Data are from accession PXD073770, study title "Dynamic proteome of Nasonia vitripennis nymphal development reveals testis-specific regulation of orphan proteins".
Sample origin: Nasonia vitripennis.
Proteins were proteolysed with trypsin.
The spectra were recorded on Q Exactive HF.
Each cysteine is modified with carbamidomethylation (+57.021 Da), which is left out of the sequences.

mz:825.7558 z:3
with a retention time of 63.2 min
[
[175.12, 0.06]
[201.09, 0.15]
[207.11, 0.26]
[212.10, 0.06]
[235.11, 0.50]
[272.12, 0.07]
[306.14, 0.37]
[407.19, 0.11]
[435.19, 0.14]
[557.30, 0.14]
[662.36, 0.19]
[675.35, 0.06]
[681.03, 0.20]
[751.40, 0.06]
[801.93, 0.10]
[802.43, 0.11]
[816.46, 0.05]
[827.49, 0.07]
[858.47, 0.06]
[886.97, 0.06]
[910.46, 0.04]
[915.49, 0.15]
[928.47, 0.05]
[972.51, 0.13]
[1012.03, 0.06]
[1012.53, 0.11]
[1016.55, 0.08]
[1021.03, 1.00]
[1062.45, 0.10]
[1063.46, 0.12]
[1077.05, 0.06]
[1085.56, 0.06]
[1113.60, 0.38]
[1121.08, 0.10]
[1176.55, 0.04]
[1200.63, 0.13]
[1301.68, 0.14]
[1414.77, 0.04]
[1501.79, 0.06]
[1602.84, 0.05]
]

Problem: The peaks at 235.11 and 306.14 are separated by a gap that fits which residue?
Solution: The match is alanine (A): gap 71.03, residue mass 71.04.

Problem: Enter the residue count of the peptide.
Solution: The peptide is 24 residues long.

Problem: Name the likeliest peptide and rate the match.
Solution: YAAEPNGGLTSLTSPPKEPSFGVR, 99%

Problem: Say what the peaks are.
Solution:
y(1)	175.12
internal-AE	201.09
a(2)	207.11
internal-PN	212.10
b(2)	235.11
internal-AAE	272.12
b(3)	306.14
a(4)	407.19
b(4)	435.19
y(10)^2+	557.30
y(6)	662.36
y(14)^2+	751.40
y(15)^2+	801.93
y(15)^2+ M+1	802.43
y(16)^2+	858.47
y(17)^2+	886.97
y(18)^2+	915.49
y(19)^2+	972.51
y(20)-18^2+	1012.03
y(20)-17^2+	1012.53
y(9)	1016.55
y(20)^2+	1021.03
y(21)-17^2+	1077.05
y(21)^2+	1085.56
y(10)	1113.60
y(22)^2+	1121.08
y(11)	1200.63
y(12)	1301.68
y(13)	1414.77
y(14)	1501.79
y(15)	1602.84